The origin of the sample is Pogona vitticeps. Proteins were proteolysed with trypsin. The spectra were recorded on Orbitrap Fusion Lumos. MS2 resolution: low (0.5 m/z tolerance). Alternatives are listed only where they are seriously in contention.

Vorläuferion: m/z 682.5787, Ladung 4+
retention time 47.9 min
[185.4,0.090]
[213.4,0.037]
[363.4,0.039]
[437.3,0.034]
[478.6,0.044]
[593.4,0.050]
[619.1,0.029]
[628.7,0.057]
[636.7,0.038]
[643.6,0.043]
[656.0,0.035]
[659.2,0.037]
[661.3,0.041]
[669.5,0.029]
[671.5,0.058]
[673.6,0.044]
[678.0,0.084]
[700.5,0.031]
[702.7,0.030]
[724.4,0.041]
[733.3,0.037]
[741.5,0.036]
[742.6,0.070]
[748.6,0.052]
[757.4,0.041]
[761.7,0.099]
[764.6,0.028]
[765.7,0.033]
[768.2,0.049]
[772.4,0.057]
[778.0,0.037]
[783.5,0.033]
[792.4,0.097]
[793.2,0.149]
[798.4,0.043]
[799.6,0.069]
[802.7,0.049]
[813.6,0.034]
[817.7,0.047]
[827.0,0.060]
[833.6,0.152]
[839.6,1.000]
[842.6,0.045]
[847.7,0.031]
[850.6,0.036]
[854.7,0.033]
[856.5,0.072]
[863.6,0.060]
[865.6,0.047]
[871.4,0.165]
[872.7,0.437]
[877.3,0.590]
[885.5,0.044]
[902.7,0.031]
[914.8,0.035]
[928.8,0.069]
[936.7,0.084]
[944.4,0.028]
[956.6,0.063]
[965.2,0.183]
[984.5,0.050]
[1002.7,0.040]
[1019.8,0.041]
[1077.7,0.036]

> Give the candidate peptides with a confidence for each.
VLGRTGSQGQC[Carbamidomethyl]TQVRVEFMDDTSR, 0.99

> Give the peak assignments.
872.7 [y14 2+] | 965.2 [y16 2+] | 871.4 [y7] | 792.4 [y13 2+] | 185.4 [a2] | 936.7 [y15 2+] | 678.0 [y11 2+] | 856.5 [b9] | 799.6 [b8] | 671.5 [b7] | 593.4 [y5] | 984.5 [b10] | 724.4 [y6] | 1002.7 [b18 2+] | 363.4 [y3] | 213.4 [b2]

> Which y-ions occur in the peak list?
y3, y5, y6, y7, y11, y13, y14, y15 and y16.

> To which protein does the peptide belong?
Small ribosomal subunit protein eS28 (RPS28, A0A6J0SJK3), residues 17 to 40.

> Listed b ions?
b2, b7, b8, b9, b10 and b18.

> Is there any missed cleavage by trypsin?
2 in total, after R4 and R15.